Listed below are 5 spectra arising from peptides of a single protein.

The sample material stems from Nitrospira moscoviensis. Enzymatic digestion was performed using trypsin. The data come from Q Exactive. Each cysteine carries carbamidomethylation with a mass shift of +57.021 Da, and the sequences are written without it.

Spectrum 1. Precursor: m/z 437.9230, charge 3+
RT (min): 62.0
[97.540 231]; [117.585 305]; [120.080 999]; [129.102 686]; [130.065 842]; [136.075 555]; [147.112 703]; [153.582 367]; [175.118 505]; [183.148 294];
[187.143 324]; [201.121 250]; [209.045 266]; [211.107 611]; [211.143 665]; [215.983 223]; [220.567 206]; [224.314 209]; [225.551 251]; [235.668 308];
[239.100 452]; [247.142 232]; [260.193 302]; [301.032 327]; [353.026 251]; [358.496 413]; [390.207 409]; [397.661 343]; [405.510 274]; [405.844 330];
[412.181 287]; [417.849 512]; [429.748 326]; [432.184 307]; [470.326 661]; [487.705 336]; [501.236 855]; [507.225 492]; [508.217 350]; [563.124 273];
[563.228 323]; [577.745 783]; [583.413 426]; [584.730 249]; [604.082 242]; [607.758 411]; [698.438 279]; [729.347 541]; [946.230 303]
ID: DRTQLDLPLLK
Reliability: 99%
Runners-up: none
Peak annotations:
| m/z | ion |
|---|---|
| 501.24 | b4 |
| 147.11 | y1 |
| 129.10 | y1-H2O |
| 470.33 | y4 |
| 729.35 | b6 |
| 583.41 | y5 |
| 187.14 | y3 2+ |
| 235.67 | y4 2+ |
| 260.19 | y2 |
| 698.44 | y6 |

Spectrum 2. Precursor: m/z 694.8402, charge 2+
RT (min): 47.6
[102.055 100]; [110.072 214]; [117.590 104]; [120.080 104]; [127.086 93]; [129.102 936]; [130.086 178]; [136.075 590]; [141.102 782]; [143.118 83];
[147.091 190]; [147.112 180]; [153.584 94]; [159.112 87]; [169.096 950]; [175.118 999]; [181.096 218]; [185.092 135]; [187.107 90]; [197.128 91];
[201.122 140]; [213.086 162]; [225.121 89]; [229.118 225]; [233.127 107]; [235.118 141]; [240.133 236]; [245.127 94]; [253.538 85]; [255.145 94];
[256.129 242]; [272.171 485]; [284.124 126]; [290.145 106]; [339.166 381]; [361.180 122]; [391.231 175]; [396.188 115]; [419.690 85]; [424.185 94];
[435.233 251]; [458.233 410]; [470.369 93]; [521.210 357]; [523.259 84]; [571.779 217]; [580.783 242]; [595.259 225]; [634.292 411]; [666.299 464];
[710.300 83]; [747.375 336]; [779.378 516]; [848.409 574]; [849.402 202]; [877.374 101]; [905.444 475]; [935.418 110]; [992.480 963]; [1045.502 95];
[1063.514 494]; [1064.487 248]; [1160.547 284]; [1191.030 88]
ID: IDPASGTLICADR
Reliability: 99%
Runners-up: none
Peak annotations:
| m/z | ion |
|---|---|
| 175.12 | y1 |
| 992.48 | y9 |
| 848.41 | y7 |
| 1063.51 | y10 |
| 905.44 | y8 |
| 634.29 | y5 |
| 521.21 | y4 |
| 747.38 | y6 |
| 1160.55 | y11 |
| 256.13 | int PAS |
| 580.78 | y11 2+ |
| 229.12 | b2 |
| 571.78 | y11-H2O 2+ |
| 201.12 | a2 |
| 284.12 | int DPA |
| 361.18 | y3 |
| 290.15 | y2 |
| 1045.50 | y10-H2O |
| 523.26 | y10-H2O 2+ |

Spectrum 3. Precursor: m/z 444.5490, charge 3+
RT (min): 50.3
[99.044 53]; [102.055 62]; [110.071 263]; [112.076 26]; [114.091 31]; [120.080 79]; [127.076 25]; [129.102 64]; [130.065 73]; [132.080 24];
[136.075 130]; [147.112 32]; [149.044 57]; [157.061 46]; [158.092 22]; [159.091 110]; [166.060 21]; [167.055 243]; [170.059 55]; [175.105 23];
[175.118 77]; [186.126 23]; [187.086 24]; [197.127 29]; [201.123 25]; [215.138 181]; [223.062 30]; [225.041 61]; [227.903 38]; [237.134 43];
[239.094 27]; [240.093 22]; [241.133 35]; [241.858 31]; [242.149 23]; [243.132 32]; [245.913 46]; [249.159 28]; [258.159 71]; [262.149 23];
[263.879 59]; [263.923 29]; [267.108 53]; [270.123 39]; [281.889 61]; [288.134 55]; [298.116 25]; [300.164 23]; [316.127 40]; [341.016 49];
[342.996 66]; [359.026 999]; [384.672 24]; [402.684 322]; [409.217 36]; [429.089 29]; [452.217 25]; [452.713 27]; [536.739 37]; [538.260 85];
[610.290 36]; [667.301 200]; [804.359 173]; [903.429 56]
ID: LEWVHEEFSR
Reliability: 99%
Runners-up: none
Peak annotations:
| m/z | ion |
|---|---|
| 402.68 | y6 2+ |
| 110.07 | imm. H |
| 667.30 | y5 |
| 215.14 | a2 |
| 804.36 | y6 |
| 159.09 | imm. W |
| 538.26 | y4 |
| 120.08 | imm. F |
| 175.12 | y1 |
| 102.06 | imm. E |
| 903.43 | y7 |
| 536.74 | y8-NH3 2+ |
| 409.22 | y3 |
| 243.13 | b2 |
| 452.22 | y7 2+ |
| 262.15 | y2 |
| 158.09 | y1-NH3 |

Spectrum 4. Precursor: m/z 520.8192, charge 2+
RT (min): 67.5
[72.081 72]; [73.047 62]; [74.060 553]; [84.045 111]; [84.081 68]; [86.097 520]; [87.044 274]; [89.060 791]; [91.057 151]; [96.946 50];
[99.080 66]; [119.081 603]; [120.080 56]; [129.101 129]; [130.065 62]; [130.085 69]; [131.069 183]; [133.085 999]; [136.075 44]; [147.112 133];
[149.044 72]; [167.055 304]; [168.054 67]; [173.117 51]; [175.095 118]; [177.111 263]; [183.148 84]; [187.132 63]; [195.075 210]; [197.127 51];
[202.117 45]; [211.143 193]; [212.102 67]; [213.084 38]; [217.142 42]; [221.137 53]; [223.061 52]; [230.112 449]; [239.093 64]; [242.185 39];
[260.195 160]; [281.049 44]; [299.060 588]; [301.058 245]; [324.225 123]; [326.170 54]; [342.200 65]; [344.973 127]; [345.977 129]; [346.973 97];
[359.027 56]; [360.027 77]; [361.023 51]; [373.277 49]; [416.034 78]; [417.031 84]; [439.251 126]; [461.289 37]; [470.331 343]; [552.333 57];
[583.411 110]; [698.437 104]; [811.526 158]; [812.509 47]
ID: TQLDLPLLK
Reliability: 99%
Runners-up: none
Peak annotations:
| m/z | ion |
|---|---|
| 74.06 | a1 |
| 86.10 | imm. L/I |
| 230.11 | b2 |
| 470.33 | y4 |
| 260.20 | y2 |
| 811.53 | y7 |
| 147.11 | y1 |
| 129.10 | y1-H2O |
| 439.25 | int LDLP |
| 324.23 | int LPL |
| 84.05 | imm. Q-NH3 |
| 583.41 | y5 |
| 698.44 | y6 |
| 130.09 | y1-NH3 |
| 84.08 | imm. K-NH3 |
| 212.10 | b2-H2O |
| 342.20 | int LDL |
| 326.17 | b3-NH3 |
| 373.28 | y3 |
| 202.12 | a2 |
| 242.19 | y2-H2O |
| 213.08 | b2-NH3 |
| 461.29 | y8-H2O 2+ |

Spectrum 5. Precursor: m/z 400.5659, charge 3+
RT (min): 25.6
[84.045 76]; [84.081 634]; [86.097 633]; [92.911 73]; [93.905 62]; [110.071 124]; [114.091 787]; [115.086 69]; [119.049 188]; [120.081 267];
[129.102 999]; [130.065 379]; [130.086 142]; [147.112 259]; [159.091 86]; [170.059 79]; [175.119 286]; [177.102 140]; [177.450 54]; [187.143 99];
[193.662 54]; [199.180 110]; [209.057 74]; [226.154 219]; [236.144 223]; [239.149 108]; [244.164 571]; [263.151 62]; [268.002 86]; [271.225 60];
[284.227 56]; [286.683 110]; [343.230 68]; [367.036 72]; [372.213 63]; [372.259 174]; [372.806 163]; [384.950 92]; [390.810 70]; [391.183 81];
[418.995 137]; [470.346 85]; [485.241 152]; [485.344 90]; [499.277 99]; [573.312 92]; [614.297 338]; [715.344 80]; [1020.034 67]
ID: VRGWDTLKPK
Reliability: 99%
Runners-up: none
Peak annotations:
| m/z | ion |
|---|---|
| 129.10 | y1-H2O |
| 84.08 | imm. K-NH3 |
| 86.10 | imm. L/I |
| 244.16 | y2 |
| 614.30 | b5 |
| 120.08 | b2-NH3 2+ |
| 147.11 | y1 |
| 226.15 | y2-H2O |
| 372.26 | y3 |
| 130.09 | y1-NH3 |
| 239.15 | b2-NH3 |
| 499.28 | b4 |
| 485.34 | y4 |
| 159.09 | imm. W |
| 715.34 | b6 |
| 343.23 | int TLK |

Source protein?
Ribonuclease D (rnd, A0A0K2GC38).

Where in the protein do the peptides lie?
LEWVHEEFSR (181-190), VRGWDTLKPK (209-218), DRTQLDLPLLK (349-359), TQLDLPLLK (351-359), IDPASGTLICADR (382-394).

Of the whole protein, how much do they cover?
44 of 396 residues; coverage 11%.